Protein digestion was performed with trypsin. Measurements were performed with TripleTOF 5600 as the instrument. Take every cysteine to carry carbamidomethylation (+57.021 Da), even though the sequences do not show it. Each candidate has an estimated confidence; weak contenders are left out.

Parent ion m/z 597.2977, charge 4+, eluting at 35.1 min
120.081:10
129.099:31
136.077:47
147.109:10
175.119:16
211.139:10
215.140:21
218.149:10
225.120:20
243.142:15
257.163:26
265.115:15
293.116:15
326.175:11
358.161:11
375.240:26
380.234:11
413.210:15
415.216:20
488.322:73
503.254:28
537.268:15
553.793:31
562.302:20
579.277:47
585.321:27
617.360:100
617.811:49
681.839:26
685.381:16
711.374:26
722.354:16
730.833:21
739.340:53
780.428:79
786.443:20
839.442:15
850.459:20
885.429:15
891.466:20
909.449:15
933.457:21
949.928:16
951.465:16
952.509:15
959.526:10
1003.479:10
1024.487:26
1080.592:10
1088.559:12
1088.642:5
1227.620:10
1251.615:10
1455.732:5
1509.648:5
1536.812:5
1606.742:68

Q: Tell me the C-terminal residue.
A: Arginine, written R.

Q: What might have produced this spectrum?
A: RLAEDRYTTQQDEYELTVR
Probability: 99%

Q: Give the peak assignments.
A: [(136.077, "imm(Y)"), (175.119, "y1"), (215.140, "internal LT"), (257.163, "y2-NH3"), (375.240, "y3"), (488.322, "y4"), (503.254, "b8^2"), (553.793, "b9^2"), (617.360, "y5"), (617.811, "b10^2"), (681.839, "b11^2"), (730.833, "b12-NH3^2"), (780.428, "y6"), (891.466, "y7-H2O"), (949.928, "b15^2"), (1024.487, "y8"), (1088.559, "b9-H2O"), (1606.742, "b13")]

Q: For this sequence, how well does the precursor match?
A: m/z calculated: 597.2963. Resulting error: +2.4 ppm.

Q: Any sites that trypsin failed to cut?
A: 2, on the C-terminal side of R1 and R6.

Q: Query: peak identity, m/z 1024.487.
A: The annotation at m/z 1024.487 is y8, which stands for the last 8 residues (DEYELTVR), charge 1+.